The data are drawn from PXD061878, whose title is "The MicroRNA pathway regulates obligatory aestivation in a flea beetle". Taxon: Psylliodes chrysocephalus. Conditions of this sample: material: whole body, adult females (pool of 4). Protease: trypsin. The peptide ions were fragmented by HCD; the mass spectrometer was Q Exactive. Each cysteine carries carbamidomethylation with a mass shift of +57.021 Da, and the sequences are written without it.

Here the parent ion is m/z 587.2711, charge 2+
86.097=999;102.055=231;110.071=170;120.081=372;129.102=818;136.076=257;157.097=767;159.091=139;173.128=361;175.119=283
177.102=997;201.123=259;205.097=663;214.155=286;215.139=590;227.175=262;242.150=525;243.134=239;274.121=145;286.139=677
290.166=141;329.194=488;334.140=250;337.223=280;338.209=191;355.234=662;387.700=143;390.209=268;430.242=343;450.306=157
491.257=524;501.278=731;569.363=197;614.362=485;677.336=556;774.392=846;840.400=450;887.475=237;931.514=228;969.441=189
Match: GFEYWTGGTR [99%]
Mods: none | Theoretical neutral mass: 1172.5251 Da | Mass error: +2.2 ppm | Explained intensity: 32% | Bonds covered: 6 of 9 | From protein: C-type lectin domain-containing protein (PSYICH_LOCUS14281, A0A9P0D938) | Location: 126-135 | Order not fixed by the main ion series: G1-F2, G7-T9
Ions assigned:
- 102.06: immonium E
- 120.08: immonium F
- 136.08: immonium Y
- 159.09: immonium W
- 175.12: y1
- 177.10: a2
- 205.10: b2
- 334.14: b3
- 390.21: y4
- 491.26: y5
- 677.34: y6
- 840.40: y7
- 969.44: y8
Further peaks fit a co-eluting peptide: GVEICIATPGR (2+, m/z 586.81): b2 157.10, b3 286.14, y3 329.19, y4 430.24, y5 501.28, y6 614.36, y7 774.39, y8 887.48